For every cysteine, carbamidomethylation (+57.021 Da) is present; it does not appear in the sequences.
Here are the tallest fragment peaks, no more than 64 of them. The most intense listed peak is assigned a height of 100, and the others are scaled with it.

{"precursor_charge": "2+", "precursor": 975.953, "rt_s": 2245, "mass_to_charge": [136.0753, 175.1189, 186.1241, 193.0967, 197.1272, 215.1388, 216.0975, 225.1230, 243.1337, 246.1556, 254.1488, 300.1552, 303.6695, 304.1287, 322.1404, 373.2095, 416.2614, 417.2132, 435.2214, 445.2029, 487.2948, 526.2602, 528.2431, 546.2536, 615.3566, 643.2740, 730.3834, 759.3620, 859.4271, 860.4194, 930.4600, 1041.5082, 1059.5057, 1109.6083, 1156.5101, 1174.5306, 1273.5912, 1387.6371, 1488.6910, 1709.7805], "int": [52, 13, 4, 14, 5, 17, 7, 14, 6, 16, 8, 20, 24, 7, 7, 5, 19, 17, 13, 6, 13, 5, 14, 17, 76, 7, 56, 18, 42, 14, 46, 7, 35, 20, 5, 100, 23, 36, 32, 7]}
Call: ELGYTNVDEAEDGAAGLAR
Certainty: 99%
Mods: none
Molecular formula: C81H127N23O33
Monoisotopic mass: 1949.8967 Da
Backbone bonds with an ion: 15 of 18
Observed mass: 1949.891 Da
Residues the ladder does not order: E1-L2, G13-A14, G16-L17
Matched peaks: {"y1+": 175.1189, "y2+": 246.1556, "y4+": 416.2614, "y5+": 487.2948, "y7+": 615.3566, "y8+": 730.3834, "y9+": 859.4271, "y10+": 930.4600, "y11+": 1059.5057, "y12+": 1174.5306, "y13+": 1273.5912, "y14+": 1387.6371, "y15+": 1488.6910, "b2+": 243.1337, "b3+": 300.1552, "b2-H2O+": 225.1230, "b4-H2O+": 445.2029, "b5-H2O+": 546.2536, "b7-H2O+": 759.3620, "a2+": 215.1388, "internal TN": 216.0975, "internal GYT-H2O": 304.1287, "internal GYT": 322.1404, "internal LGYT": 435.2214, "imm Y": 136.0753}

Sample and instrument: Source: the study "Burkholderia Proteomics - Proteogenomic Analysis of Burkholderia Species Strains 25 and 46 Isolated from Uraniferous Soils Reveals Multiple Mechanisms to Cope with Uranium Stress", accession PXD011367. organism=Burkholderia sp. H5.7(2011). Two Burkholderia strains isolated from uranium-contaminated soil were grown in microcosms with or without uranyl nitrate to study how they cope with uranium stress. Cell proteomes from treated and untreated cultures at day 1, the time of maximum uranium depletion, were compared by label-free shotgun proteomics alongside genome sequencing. The protease used was trypsin. Instrument: Q Exactive.